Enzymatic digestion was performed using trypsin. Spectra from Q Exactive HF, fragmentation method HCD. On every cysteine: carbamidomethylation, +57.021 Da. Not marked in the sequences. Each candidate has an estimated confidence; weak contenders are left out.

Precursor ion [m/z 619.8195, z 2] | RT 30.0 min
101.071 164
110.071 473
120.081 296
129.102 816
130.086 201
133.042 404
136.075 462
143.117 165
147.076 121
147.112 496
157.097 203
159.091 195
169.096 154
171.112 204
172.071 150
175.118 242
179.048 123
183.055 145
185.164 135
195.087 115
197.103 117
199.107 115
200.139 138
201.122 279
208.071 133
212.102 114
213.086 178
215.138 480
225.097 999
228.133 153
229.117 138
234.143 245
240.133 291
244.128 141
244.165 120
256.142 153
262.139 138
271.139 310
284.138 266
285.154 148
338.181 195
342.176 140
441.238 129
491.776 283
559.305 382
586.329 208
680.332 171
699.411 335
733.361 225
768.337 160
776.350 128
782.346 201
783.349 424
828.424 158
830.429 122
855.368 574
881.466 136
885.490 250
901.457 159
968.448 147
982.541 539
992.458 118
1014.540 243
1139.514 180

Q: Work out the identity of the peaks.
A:
* 147.11 = y1 +K
* 234.14 = y2 +S
* 559.31 = y5 +PDL
* 901.46 = y8 +DNL
* 1014.54 = y9 +L
* 225.10 = b2 +SH
* 338.18 = b3 +L
* 680.33 = b6 +DNL
* 129.10 = y1-18
* 130.09 = y1-17
* 197.10 = a2
* 110.07 = immonium H

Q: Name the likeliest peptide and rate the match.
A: SHLDNLPDLSK
Posterior probability: 99%
Other possibilities: none close